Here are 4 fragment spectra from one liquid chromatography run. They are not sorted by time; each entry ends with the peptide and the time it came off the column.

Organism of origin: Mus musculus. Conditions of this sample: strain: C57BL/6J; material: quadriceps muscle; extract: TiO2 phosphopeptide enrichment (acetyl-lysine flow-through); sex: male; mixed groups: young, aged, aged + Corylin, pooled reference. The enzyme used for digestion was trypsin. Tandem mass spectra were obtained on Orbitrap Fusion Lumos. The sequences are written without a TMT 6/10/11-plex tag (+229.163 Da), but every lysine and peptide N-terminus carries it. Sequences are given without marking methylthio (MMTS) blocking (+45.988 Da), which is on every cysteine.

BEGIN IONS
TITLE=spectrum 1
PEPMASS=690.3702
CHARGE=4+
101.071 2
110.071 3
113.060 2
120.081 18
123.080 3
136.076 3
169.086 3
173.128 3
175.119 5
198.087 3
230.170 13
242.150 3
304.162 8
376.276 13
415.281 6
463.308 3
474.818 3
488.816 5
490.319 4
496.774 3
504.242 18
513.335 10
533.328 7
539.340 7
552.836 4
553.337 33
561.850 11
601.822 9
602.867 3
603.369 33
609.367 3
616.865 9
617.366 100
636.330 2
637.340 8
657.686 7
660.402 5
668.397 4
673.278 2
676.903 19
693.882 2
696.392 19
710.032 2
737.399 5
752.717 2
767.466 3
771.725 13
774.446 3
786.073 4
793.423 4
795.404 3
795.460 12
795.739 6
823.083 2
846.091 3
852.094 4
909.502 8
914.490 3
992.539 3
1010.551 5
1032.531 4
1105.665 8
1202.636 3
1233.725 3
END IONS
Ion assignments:
101.071 immonium Q
110.071 immonium H
120.081 immonium F
136.076 immonium Y
230.170 tag ion
242.150 internal IAG
376.276 y1
513.335 y2
533.328 b3
601.822 y8++
637.340 y9++
660.402 y3
668.397 a4
693.882 y10++
696.392 b4
737.399 y11++
767.466 a5
774.446 y4
795.460 b5
909.502 b6
992.539 b7-H2O
1010.551 b7
1032.531 y6
1202.636 y8
Ranking:
* VGFYVNTFQSIAGLEENFHK	0.99
Retention time: 81.2 min

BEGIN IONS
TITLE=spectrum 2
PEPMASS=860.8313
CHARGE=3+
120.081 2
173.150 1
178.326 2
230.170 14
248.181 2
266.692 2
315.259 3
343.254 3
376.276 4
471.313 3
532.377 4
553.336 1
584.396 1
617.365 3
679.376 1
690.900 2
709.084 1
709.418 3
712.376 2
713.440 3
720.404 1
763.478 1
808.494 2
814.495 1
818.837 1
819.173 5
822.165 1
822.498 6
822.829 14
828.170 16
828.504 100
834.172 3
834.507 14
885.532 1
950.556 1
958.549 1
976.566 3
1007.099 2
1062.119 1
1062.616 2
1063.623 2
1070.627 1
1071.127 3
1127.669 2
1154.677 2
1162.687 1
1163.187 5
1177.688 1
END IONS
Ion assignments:
230.170 tag ion
266.692 y2++
315.259 a1
343.254 b1
376.276 y1
471.313 b2
532.377 y2
584.396 b3
713.440 b4
828.170 parent-H3PO4+++
885.532 y11-H3PO4++
958.549 y6-H3PO4
1070.627 y14-H3PO4++
Ranking:
* IQLELNQVKS[Phospho]EIDRK	0.99
Retention time: 72.6 min

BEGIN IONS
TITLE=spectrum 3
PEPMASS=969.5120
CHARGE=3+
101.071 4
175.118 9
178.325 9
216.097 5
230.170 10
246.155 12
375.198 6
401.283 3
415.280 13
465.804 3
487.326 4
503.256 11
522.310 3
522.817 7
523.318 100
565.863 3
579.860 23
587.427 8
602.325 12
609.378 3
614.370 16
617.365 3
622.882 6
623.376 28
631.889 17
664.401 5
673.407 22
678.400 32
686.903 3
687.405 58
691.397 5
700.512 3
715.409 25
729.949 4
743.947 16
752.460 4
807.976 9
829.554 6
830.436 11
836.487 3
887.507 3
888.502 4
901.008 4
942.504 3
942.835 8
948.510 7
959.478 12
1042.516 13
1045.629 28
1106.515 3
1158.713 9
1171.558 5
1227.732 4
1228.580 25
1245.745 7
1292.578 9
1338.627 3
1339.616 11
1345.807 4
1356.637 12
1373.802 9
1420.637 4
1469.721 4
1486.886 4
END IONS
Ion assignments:
101.071 immonium Q
175.118 y1
216.097 internal SQ
230.170 tag ion
246.155 y2
375.198 y3
415.280 b3++
465.804 b4++
503.256 y4
523.318 b5++
579.860 b6++
587.427 b1
602.325 y5
614.370 b7-H2O++
623.376 b7++
678.400 b8-H2O++
687.405 b8++
700.512 b2
715.409 y6
743.947 b9++
807.976 b10++
829.554 b3
830.436 y7
836.487 b11++
901.008 b12++
959.478 y8
1042.516 y9-CH4SO
1045.629 b5
1106.515 y9
1158.713 b6
1171.558 y10-CH4SO
1227.732 b7-H2O
1228.580 y11-CH4SO
1245.745 b7
1292.578 y11
1345.807 a8
1356.637 y12-CH4SO
1373.802 b8
1420.637 y12
1469.721 y13-CH4SO
1486.886 b9
Ranking:
* KLETDISQIQGEM[Oxidation]EDIVQEAR	0.99
Retention time: 68.6 min

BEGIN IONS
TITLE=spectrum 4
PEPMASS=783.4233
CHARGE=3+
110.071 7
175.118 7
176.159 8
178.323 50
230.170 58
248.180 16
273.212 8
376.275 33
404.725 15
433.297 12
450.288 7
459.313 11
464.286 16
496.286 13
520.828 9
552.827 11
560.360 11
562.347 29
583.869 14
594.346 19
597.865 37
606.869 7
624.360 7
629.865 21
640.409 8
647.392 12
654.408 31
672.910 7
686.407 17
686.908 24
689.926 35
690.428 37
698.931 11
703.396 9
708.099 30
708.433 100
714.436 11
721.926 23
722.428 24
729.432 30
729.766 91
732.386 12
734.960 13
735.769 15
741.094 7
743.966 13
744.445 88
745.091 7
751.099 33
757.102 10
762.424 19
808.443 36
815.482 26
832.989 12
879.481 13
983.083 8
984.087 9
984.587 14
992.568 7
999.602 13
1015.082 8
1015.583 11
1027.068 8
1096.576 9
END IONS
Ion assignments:
230.170 tag ion
376.275 y1
404.725 y5++
459.313 y2-CH4SO
496.286 b4++
552.827 b5++
560.360 y3-CH4SO
594.346 b6-H3PO4++
624.360 y3
629.865 b7-H3PO4++
647.392 y4-CH4SO
686.407 b8-H3PO4++
686.908 b8-H3PO4++ M+1
721.926 b9-H3PO4++
722.428 b9-H3PO4++ M+1
744.445 y5-CH4SO
808.443 y5
815.482 y6-CH4SO
879.481 y6
992.568 y7
999.602 y8-CH4SO
Ranking:
* M[Oxidation]QKEIT[Phospho]ALAPSTM[Oxidation]K	0.99
Retention time: 44.8 min